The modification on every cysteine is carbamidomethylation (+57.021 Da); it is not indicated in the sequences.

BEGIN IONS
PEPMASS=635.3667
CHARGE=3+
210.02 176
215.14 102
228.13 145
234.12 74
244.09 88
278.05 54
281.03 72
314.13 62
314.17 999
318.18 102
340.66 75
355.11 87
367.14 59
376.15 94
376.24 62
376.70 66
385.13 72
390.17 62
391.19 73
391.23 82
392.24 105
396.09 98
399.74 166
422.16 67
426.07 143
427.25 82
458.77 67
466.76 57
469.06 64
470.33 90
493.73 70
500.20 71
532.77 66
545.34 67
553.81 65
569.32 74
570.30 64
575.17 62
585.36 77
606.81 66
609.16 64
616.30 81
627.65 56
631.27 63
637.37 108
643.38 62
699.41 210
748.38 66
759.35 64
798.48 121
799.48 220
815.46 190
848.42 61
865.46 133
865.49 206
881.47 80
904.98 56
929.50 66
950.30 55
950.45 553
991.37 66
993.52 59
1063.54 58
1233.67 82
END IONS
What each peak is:
470.33 y4
585.36 y5 +D
699.41 y6 +N
798.48 y7 +V
399.74 y7^2
215.14 b2 +TL
637.37 b6
865.49 b8 +ID
993.52 b9 +Q
553.81 b10^2 +I
391.23 y7-17^2
569.32 y10-17^2
Suggested sequence: TLTHALIDQIVNDPILK
Probability correct: 0.99
Molecular formula: C86H146N22O26 | Precursor mass error: +0.2 ppm | Intensity explained: 19% | Species: Saccharomyces cerevisiae | Residues whose order the peaks leave open: T1-L2, T3-L6, I7-D8, P14-K17

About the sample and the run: The biological material was derived from Saccharomyces cerevisiae. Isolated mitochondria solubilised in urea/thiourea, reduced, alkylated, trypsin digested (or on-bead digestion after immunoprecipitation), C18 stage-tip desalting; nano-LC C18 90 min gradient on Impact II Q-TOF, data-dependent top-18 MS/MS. Experimental condition: material: mitochondria. For digestion, trypsin was used. The spectra were recorded on impact II. Fragments with a clear isotope pattern were recalculated as singly charged ions.